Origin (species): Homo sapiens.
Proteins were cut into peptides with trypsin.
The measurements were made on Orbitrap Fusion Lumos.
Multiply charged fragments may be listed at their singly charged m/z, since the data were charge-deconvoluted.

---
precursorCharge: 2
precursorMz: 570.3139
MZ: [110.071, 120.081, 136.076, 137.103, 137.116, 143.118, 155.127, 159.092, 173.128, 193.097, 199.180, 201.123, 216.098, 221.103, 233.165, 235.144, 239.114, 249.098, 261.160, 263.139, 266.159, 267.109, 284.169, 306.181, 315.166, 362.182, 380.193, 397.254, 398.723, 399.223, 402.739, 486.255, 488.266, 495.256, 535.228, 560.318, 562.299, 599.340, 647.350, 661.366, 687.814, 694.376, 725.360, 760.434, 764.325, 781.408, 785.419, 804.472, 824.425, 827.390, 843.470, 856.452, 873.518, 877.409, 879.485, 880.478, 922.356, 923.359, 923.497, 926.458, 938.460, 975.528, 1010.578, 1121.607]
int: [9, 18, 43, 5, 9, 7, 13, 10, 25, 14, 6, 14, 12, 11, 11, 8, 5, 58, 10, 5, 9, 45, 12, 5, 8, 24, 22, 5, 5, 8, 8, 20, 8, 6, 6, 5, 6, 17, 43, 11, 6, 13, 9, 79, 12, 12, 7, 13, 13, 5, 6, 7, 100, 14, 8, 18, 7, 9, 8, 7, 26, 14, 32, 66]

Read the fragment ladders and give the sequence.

The precursor has m/z 570.3139 and charge 2+, which gives a neutral mass of 1138.613 Da.

From a start of water plus a proton (19.018), the y ions read from the C-terminal end:
y1 155.127: +136.109 = K(+8.01)
y2 284.169: +129.042 = E
y3 397.254: +113.085 = L/I
y4 560.318: +163.064 = Y
y5 647.350: +87.032 = S
y6 760.434: +113.084 = L/I
y7 873.518: +113.084 = L/I
y8 1010.578: +137.060 = H
MH+ - last y ion: 129.04 = E

b series, read from the N-terminus, beginning at a proton (1.007):
b2 267.109: +266.102 = a gap that could be E + H
b3 380.193: +113.084 = L/I
b? 856.452: +476.259 = a gap, not read here
Step from the final b ion to the whole peptide (MH+ - H2O): 265.16 = a gap that could be H + K

For the matched peptide, EHLLSYLEK(+8), the calculated mass is 1138.611 Da. Caveat: nothing in these steps tells L from I.

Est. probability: 0.99
Fragment matches: 155.13 y1 | 284.17 y2 | 397.25 y3 | 560.32 y4 | 647.35 y5 | 760.43 y6 | 873.52 y7 | 1010.58 y8 | 267.11 b2 | 380.19 b3 | 856.45 b7 | 137.12 y1-H2O | 266.16 y2-H2O | 249.10 b2-H2O | 362.18 b3-H2O | 562.30 b5-H2O | 725.36 b6-H2O | 239.11 a2 | 173.13 int LS-CO | 201.12 int LS | 110.07 Imm-H | 136.08 Imm-Y